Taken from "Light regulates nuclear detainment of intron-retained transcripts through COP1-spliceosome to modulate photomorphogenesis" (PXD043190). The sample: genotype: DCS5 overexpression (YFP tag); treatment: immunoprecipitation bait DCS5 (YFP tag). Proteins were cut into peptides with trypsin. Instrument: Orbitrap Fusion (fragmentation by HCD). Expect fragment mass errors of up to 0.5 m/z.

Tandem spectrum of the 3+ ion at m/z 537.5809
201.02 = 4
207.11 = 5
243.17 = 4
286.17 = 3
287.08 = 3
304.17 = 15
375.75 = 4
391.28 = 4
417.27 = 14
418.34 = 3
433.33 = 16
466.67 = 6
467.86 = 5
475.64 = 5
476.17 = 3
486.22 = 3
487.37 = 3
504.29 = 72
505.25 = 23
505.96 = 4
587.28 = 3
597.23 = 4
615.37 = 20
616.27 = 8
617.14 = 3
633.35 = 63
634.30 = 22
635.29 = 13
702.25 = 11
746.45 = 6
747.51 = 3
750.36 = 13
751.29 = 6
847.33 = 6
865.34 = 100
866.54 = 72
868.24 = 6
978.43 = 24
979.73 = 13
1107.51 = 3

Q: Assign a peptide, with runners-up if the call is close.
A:
  YAREDDDLESLER (99%)

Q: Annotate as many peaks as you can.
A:
865.34 b7
504.29 y4
633.35 y5
978.43 b8
505.25 y4+i
634.30 y5+i
615.37 y5-H2O
433.33 b7(2+)
304.17 y2
417.27 y3
750.36 b6
847.33 b7-H2O
746.45 y6
751.29 b6+i
207.11 a2
391.28 b3
375.75 b6(2+)
286.17 y2-H2O
486.22 y4-H2O
1107.51 b9
418.34 y3+i
747.51 y6+i

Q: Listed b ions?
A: b3, b6, b7, b8 and b9.